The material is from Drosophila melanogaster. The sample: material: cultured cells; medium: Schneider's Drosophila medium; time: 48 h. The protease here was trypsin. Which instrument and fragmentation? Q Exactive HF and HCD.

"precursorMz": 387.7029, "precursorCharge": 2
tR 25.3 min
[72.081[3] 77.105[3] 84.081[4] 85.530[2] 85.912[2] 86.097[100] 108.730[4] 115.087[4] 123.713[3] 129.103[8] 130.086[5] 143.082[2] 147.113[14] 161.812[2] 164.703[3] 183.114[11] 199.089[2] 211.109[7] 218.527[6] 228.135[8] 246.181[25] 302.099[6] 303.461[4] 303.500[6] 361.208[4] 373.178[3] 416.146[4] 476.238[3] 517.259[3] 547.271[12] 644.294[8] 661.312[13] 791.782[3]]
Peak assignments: 72.081 -> Imm-V, 84.081 -> Imm-K-NH3, 86.097 -> Imm-L/I, 129.103 -> y_1-H2O, 130.086 -> y_1-NH3, 147.113 -> y_1, 211.109 -> b_2-NH3, 228.135 -> b_2, 246.181 -> y_2, 302.099 -> internal ADD, 361.208 -> y_3, 476.238 -> y_4, 547.271 -> y_5, 644.294 -> y_6-NH3, 661.312 -> y_6
Candidate: LNADDVK (confidence 99%)
Modified residues: none | Molecular formula: C32H55N9O13 | Mass error: -0.9 ppm | Cleavages seen: 6 of 6 | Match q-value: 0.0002 | Source protein: Small ribosomal subunit protein uS15 (RpS13, Q03334) | Location: 28-34 | Neutral mass: 773.391 Da